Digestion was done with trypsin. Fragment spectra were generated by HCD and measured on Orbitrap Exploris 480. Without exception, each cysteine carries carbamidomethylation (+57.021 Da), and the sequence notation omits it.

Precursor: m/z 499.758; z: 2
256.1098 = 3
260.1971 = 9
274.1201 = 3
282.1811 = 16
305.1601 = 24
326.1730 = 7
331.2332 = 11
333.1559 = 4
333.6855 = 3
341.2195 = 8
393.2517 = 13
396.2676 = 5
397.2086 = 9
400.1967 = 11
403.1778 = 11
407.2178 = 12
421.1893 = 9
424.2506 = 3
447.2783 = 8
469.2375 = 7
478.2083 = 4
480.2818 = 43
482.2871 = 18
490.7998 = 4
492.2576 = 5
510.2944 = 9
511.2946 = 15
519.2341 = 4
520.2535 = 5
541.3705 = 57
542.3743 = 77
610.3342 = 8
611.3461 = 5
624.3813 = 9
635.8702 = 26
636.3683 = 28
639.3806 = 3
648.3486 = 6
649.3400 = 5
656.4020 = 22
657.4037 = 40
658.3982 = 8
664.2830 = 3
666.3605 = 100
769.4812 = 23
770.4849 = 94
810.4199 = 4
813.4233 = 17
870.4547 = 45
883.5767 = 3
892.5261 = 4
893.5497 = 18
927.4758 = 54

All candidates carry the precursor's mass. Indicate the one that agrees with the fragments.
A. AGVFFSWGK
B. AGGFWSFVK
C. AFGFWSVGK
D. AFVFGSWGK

AGGFWSFVK, listed as B. b and y ion matches: 2 for A, 10 for B, 1 for C and 1 for D.

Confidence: firm, 99%
Ions assigned: 305.1601 is a4, 333.1559 is b4, 333.6855 is y5^2, 393.2517 is y3, 403.1778 is int. FWS-H2O, 407.2178 is y6^2, 421.1893 is int. FWS, 478.2083 is int. GFWS, 480.2818 is y4, 519.2341 is b5, 520.2535 is int. WSFV, 648.3486 is y5-H2O, 649.3400 is y5-NH3, 666.3605 is y5, 813.4233 is y6, 870.4547 is y7, 927.4758 is y8
Apparently also in the isolation window: NLLDPLALK, 2+, precursor 498.81. Ions: 260.1971 is y2, 331.2332 is y3, 341.2195 is b3, 541.3705 is y5, 656.4020 is y6, 769.4812 is y7